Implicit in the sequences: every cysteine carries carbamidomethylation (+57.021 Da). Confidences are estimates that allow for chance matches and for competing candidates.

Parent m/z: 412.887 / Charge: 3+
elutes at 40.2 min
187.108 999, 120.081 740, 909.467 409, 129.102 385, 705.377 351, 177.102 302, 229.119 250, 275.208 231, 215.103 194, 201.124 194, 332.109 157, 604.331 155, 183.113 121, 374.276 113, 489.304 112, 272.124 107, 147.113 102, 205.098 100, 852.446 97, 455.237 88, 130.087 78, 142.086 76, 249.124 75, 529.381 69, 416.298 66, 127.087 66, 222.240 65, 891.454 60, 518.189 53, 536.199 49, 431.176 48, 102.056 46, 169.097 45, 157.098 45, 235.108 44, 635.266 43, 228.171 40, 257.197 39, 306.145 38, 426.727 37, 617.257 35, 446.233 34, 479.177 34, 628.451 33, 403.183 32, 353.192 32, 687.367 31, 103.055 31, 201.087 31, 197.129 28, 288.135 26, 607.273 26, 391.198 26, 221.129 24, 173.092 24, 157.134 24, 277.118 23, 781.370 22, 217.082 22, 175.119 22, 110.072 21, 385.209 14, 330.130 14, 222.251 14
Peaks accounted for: int(DV-CO) at 187.108 | Imm-F at 120.081 | y8 at 909.467 | y1-H2O at 129.102 | y6 at 705.377 | int(GF-CO) at 177.102 | b2 at 229.119 | y2 at 275.208 | int(DV) at 215.103 | a2 at 201.124 | int(TDD) at 332.109 | y5 at 604.331 | y3 at 374.276 | y4 at 489.304 | int(DVG) at 272.124 | y1 at 147.113 | int(GF) at 205.098 | y7 at 852.446 | y8++ at 455.237 | y1-NH3 at 130.087 | int(FT) at 249.124 | y8-H2O at 891.454 | int(TDDV) at 431.176 | int(VG) at 157.098 | int(VK) at 228.171 | y2-H2O at 257.197 | int(GFT) at 306.145 | y7++ at 426.727 | y8-H2O++ at 446.233 | int(FTDD) at 479.177 | y6++ at 353.192 | y6-H2O at 687.367 | int(GFT-H2O) at 288.135 | int(FT-CO) at 221.129 | int(TD) at 217.082 | b4 at 385.209 | int(DDV) at 330.130
Best candidate: IDVGFTDDVKK
Chance of being right: 99%
Runners-up: -
Modified residues: none
Formula: C55H89N13O19
Share of listed intensity explained: 84%
Cleavages seen: 9 of 10
Source protein: IST1 homolog (IST1, P53990)
Organism: Homo sapiens
Measured neutral mass: 1235.639 Da
Residues the ladder does not order: I1-D2

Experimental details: The analysed material came from Homo sapiens. Spectra were acquired by HCD fragmentation.